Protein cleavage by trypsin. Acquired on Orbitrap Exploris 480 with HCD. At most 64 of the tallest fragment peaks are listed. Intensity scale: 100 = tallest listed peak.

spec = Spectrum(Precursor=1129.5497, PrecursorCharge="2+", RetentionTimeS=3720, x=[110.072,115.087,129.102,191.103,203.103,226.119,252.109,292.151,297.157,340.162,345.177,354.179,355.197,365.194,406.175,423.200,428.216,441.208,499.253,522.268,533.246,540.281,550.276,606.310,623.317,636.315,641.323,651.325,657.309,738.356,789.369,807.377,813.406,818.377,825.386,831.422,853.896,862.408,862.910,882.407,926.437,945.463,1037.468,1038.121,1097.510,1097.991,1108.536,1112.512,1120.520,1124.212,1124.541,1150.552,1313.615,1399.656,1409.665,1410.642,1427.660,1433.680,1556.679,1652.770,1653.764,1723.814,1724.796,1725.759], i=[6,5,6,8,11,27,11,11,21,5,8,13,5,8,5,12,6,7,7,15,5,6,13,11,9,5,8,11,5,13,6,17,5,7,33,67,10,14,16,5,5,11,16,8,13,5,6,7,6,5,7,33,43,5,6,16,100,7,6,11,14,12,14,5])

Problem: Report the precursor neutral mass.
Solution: 2257.085 Da, obtained as 2 × (m/z − 1.00728).

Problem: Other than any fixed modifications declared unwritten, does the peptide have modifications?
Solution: The answer is no.

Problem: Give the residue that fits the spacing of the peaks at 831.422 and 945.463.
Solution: The match is asparagine (N): gap 114.041, residue mass 114.043.

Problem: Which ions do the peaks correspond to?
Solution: 191.103: y2, 292.151: y3, 606.310: y7, 831.422: y9, 945.463: y10, 1108.536: y11, 252.109: b2, 365.194: b3, 550.276: b5, 651.325: b6, 738.356: b7, 825.386: b8, 1037.468: b10, 1150.552: b11, 1313.615: b12, 657.309: b12++, 1427.660: b13, 1652.770: b15, 1723.814: b16, 862.408: b16++, 813.406: y9-H2O, 533.246: b5-NH3, 807.377: b8-H2O, 1410.642: b13-NH3, 818.377: b15-NH3++, 853.896: b16-NH3++, 882.407: b17-NH3++, 1399.656: a13, 203.103: int. TT, 226.119: int. PQ, 297.157: int. PQA, 340.162: int. NPQ, 345.177: int. GSVT, 354.179: int. PQAG, 441.208: int. PQAGS, 540.281: int. PQAGSV, 110.072: imm H, 862.910: b16++ M+1, 1653.764: b15 M+1

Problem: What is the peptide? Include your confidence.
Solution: HNIGQTSSPDIYNPQAGSVTTA
Probability: 0.90

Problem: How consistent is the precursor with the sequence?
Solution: From the calculated m/z, 1129.5378, an error of +10.5 ppm follows.